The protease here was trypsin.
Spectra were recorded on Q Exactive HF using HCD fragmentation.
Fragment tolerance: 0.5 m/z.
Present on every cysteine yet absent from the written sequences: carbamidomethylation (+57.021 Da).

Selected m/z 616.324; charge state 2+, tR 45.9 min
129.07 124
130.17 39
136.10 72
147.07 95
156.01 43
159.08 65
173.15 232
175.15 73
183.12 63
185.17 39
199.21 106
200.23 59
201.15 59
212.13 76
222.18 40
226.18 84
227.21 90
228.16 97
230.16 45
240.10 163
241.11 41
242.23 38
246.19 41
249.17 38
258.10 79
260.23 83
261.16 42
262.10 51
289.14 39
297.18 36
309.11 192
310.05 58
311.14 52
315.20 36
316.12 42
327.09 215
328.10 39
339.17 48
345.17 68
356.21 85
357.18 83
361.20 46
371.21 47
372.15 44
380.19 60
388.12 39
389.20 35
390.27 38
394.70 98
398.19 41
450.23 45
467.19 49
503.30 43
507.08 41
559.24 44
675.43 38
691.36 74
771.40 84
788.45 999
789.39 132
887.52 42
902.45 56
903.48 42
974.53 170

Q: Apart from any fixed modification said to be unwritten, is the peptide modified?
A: No, none to report.

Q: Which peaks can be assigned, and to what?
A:
y1 +R: 175.15
y3 +QF: 450.23
y6 +GAL: 691.36
y7 +P: 788.45
y7++: 394.70
y8 +V: 887.52
y9 +S: 974.53
b2 +EQ: 258.10
b3 +S: 345.17
y7-NH3: 771.40
b2-H2O: 240.10
b3-H2O: 327.09
a2: 230.16
y7 13C: 789.39

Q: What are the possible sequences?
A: EQSVPGALQFR - 0.99

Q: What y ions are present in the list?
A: y1, y3, y6, y7, y8 and y9.

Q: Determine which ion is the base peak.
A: m/z: 788.45 | Ion: y7 | Description: the last 7 residues (PGALQFR), charge 1+

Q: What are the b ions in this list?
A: b2 and b3.

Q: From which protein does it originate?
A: 2'-5'-oligoadenylate synthase 3 (OAS3, Q9Y6K5), residues 122 to 132.